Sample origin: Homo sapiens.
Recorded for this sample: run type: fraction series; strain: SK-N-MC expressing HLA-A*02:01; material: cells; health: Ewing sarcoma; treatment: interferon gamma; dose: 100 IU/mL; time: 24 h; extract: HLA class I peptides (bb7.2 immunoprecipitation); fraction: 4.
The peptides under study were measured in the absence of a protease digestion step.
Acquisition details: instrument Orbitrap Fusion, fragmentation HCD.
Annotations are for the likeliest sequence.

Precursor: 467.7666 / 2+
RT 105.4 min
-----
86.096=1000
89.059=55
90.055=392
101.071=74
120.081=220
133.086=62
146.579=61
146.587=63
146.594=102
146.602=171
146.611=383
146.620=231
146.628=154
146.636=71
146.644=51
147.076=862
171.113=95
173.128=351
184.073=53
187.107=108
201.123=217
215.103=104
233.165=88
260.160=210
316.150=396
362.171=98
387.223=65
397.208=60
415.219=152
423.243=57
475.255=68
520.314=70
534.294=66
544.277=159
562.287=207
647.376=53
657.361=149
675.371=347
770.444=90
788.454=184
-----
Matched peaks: 90.055: y1 +A; 147.076: y2 +G; 260.160: y3 +I; 520.314: y5 +FI; 201.123: b2 +SL; 316.150: b3 +D; 415.219: b4 +V; 562.287: b5 +F; 675.371: b6 +I; 788.454: b7 +I; 397.208: b4-18; 544.277: b5-18; 657.361: b6-18; 770.444: b7-18; 173.128: a2; 387.223: a4; 534.294: a5; 647.376: a6; 171.113: internal IG; 187.107: internal DV-28; 215.103: internal DV; 362.171: internal DVF; 475.255: internal LDVF; 86.096: Imm-L/I; 120.081: Imm-F
Match: SLDVFIIGA - 99%
Calculated monoisotopic mass: 933.5171 Da | Share of listed intensity explained: 77% | Cleavages seen: 7 of 8 | Taxon: Homo sapiens